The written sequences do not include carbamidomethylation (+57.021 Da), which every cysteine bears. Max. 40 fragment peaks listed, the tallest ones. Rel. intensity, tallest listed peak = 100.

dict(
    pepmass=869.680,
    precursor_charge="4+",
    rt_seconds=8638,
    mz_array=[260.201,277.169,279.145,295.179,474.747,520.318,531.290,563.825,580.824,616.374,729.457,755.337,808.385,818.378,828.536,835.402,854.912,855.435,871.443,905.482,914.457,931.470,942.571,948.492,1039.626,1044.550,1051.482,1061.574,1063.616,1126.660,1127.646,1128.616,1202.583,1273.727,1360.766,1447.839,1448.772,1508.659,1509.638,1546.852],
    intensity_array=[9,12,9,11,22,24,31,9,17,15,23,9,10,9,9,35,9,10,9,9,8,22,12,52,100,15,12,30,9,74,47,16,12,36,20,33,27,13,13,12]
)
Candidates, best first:
* FALNNPEMVEGLVLINVNPCAEGWMDWAASK [0.60]
Marked peaks: y9 at 1051.482, y13 at 1508.659

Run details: Source species: Homo sapiens. Conditions of this sample: strain: HK-2; material: cells. Peptides were produced with trypsin as the protease. For these measurements the instrument was Q Exactive and fragmentation was done by HCD.